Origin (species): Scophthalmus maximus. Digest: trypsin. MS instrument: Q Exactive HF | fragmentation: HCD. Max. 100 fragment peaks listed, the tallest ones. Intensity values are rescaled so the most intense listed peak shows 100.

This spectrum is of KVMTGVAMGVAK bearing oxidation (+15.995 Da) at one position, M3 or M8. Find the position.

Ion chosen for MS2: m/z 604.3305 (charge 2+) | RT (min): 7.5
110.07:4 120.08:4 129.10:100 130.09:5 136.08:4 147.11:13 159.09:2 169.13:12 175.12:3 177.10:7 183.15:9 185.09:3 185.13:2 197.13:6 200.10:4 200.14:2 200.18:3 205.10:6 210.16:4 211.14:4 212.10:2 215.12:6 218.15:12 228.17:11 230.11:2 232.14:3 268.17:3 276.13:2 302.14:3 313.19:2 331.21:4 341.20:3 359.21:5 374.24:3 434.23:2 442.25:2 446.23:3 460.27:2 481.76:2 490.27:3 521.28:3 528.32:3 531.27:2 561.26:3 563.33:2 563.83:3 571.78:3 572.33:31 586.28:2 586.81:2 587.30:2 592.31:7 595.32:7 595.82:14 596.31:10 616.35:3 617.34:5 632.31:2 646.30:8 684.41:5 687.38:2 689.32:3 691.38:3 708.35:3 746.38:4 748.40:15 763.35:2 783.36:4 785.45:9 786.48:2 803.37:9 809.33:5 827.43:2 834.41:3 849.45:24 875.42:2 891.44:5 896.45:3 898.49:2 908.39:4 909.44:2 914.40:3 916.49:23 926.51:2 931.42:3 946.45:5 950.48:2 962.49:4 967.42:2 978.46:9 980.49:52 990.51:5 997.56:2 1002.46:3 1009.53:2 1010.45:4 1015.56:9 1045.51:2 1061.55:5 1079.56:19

Putting the modification on M8 matches y_6 at 592.31, y_8 at 748.40 and y_9 at 849.45; putting it on M3 does not. The site of modification is M8; the peptide is KVMTGVAM[+15.9949]GVAK.

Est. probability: 99%
Annotation:
m/z 147.11: y_1
m/z 218.15: y_2
m/z 374.24: y_4
m/z 521.28: y_5
m/z 592.31: y_6
m/z 691.38: y_7
m/z 748.40: y_8
m/z 849.45: y_9
m/z 980.49: y_10
m/z 1079.56: y_11
m/z 228.17: b_2
m/z 359.21: b_3
m/z 616.35: b_6
m/z 687.38: b_7
m/z 891.44: b_9
m/z 990.51: b_10
m/z 1061.55: b_11
m/z 129.10: y_1-H2O
m/z 130.09: y_1-NH3
m/z 200.14: y_2-H2O
m/z 528.32: y_6-CH4SO
m/z 684.41: y_8-CH4SO
m/z 785.45: y_9-CH4SO
m/z 916.49: y_10-CH4SO
m/z 962.49: y_10-H2O
m/z 1015.56: y_11-CH4SO
m/z 210.16: b_2-H2O
m/z 211.14: b_2-NH3
m/z 341.20: b_3-H2O
m/z 442.25: b_4-H2O
m/z 926.51: b_10-CH4SO
m/z 997.56: b_11-CH4SO
m/z 200.18: a_2
m/z 331.21: a_3
m/z 572.33: p-CH4SO^2+
m/z 595.32: p-H2O^2+
m/z 595.82: p-NH3^2+